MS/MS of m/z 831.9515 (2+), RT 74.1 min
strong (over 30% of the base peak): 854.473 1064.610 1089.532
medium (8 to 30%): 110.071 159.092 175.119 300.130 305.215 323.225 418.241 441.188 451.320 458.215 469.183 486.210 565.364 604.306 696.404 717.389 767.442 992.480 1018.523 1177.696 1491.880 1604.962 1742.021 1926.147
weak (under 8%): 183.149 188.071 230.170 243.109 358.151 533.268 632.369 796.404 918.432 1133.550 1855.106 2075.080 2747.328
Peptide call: QNGWLPISAMNK[TMTpro] (0.99)
Modified residues: a TMTpro tag on K12
Elemental formula: C68[13C]7H120N18[15N]2O20S
Precursor mass error: +0.0 ppm
Source protein: NADH dehydrogenase [ubiquinone] flavoprotein 2, mitochondrial (Ndufv2, P19234)
Location: 88-99
Neutral mass: 1661.888 Da
Peak identities:
- 451.32: y1+
- 565.36: y2+
- 696.40: y3+
- 767.44: y4+
- 854.47: y5+
- 1064.61: y7+
- 1177.70: y8+
- 243.11: b2+
- 300.13: b3+
- 486.21: b4+
- 469.18: b4-NH3+
- 458.22: a4+
- 358.15: int(NGW)
- 159.09: imm. W
- 305.22: tag ion

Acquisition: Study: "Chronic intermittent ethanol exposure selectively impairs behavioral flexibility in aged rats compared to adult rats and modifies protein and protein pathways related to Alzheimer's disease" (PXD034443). Derived from Rattus norvegicus. The sample: material: hippocampus; time: aged (70 weeks old at start); tmt mix: ethanol gavage and water gavage rats; fraction: 9. The enzyme used for digestion was trypsin. MS instrument: Q Exactive HF.